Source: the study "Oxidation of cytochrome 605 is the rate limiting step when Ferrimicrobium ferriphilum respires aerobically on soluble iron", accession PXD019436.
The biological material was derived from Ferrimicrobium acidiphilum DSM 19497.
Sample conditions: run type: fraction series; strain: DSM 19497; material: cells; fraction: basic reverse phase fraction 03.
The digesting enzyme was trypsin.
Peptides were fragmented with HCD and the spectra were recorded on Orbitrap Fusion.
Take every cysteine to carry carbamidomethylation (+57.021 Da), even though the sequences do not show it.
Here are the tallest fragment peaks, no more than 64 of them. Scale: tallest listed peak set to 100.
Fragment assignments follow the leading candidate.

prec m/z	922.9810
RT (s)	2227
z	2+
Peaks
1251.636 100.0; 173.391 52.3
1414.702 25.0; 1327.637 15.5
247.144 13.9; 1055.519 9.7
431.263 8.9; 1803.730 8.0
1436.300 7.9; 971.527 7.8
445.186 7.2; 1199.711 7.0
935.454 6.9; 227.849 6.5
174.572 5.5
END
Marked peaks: 247.144: b2; 431.263: b4; 1055.519: y9; 1251.636: y11; 1414.702: y12
Possible peptides:
1. VFIAYPVTTTQSFNTR | 0.90
Modified residues: none
Error: +0.3 ppm
Matched intensity: 56%
Protein match: histidine kinase (cssS, A0A0D8FSL2)
Protein positions: 124-139
Protein's organism: Ferrimicrobium acidiphilum
Measured neutral mass: 1843.947 Da
Peptide ends: one end was not made by the enzyme
Order not shown by the fragments: V1-F2, I3-A4, P6-V7, T8-R16